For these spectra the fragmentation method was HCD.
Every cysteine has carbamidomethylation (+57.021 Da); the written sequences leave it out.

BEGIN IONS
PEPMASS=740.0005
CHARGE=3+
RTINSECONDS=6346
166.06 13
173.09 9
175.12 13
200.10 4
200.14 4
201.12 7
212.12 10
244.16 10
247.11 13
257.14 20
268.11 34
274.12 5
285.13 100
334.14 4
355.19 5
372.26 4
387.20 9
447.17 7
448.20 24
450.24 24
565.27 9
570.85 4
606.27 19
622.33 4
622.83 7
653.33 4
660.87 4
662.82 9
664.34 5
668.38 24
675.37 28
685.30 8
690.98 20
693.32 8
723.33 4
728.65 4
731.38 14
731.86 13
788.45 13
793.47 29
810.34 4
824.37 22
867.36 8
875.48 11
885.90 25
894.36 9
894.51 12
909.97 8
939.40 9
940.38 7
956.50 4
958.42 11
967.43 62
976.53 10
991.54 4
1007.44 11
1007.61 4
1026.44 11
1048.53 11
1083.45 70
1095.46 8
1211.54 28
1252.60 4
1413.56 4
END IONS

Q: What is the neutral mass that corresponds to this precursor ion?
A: From (m/z − 1.00728) × 3 we get 2216.980 Da.

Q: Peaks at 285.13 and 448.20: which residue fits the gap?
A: The difference is 163.07, which corresponds to tyrosine (Y), residue mass 163.06.

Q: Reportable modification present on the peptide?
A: Modifications to report: none.

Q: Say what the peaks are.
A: 285.13 is b2; 1083.45 is y9; 967.43 is y16++; 1211.54 is y10; 885.90 is y15++; 448.20 is b3; 450.24 is y3; 824.37 is y6; 257.14 is a2; 690.98 is y17+++; 606.27 is y10++; 175.12 is y1; 1007.44 is b8; 958.42 is y16-H2O++; 939.40 is y7; 894.36 is b7; 662.82 is y11++; 565.27 is y4; 940.38 is b16-NH3++; 447.17 is STEE internal; 664.34 is y5

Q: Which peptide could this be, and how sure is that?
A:
  FHYSTEEIKGSDCVDQFR (confidence 99%)